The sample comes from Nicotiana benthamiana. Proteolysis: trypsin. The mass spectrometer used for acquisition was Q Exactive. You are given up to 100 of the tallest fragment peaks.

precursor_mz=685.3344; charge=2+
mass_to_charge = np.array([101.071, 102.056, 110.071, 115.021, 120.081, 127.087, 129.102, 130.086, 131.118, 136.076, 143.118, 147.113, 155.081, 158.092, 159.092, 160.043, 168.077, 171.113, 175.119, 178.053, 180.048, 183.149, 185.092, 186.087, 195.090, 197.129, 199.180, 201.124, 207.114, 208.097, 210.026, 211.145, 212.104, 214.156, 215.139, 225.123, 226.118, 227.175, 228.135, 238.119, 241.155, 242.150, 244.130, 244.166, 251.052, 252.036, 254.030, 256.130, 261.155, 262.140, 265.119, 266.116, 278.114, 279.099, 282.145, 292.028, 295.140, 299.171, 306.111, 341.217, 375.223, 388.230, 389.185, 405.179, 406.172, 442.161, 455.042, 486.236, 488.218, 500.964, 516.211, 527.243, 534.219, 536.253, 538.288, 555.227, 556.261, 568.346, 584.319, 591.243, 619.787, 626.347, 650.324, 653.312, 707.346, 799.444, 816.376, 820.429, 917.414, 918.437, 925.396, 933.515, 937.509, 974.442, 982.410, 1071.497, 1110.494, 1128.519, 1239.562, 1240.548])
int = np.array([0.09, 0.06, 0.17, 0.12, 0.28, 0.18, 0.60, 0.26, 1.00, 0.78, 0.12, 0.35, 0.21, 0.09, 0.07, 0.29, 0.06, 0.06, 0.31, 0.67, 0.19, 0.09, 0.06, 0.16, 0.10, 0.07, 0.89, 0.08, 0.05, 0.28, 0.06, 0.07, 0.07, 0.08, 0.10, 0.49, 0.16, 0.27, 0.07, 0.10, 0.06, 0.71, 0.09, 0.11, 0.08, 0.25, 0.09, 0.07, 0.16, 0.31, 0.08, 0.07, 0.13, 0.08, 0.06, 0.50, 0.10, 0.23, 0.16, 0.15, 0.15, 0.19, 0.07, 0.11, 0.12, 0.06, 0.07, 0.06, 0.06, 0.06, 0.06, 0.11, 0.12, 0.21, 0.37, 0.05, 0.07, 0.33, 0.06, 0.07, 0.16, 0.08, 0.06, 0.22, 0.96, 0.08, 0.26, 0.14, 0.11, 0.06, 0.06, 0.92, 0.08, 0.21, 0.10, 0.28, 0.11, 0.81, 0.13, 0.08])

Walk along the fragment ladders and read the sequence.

Precursor m/z = 685.3344, charge = 2+, neutral mass = 1368.654 Da.

y ions in order from the C-terminus, measured from water plus a proton (19.018):
y1 147.113: +128.095 = K
y2 262.140: +115.027 = D
y3 375.223: +113.083 = L/I
y4 538.288: +163.065 = Y
y5 653.312: +115.024 = D
y6 816.376: +163.064 = Y
y8 974.442: +158.066 = tentatively A + S, or G + T, order unknown
y9 1071.497: +97.055 = P
y10 1128.519: +57.022 = G
MH+ - last y ion: 241.14 = tentatively L/I + Q, order unknown

The b ions, taken from the N-terminus, build up from a proton (1.007):
b2 242.150: +241.143 = tentatively L/I + Q, order unknown
b3 299.171: +57.021 = G

Partial sequence: <241.143>GP<158.066>YDYLDK. L stands for leucine or isoleucine, which have the same mass.

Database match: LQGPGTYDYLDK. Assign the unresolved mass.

Gap 241.143 -> LQ (241.143)
Gap 158.066 -> GT (158.069)
Whole peptide: calculated 1368.656 Da, measured 1368.654.

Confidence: secure, 99%
Peak assignments:
Q immonium: 101.07
y1-H2O: 129.10
y1-NH3: 130.09
Y immonium: 136.08
y1: 147.11
internal GPG: 212.10
a2: 214.16
b2-NH3: 225.12
internal PGT-H2O: 238.12
b2: 242.15
y2-H2O: 244.13
internal PGT: 256.13
y2: 262.14
b3-NH3: 282.15
b3: 299.17
y3: 375.22
internal YDY: 442.16
y9-H2O 2+: 527.24
internal PGTYD: 534.22
y9 2+: 536.25
y4: 538.29
y11-H2O 2+: 619.79
y5: 653.31
y6: 816.38
y8: 974.44
y9: 1071.50
y10: 1128.52
y11-NH3: 1239.56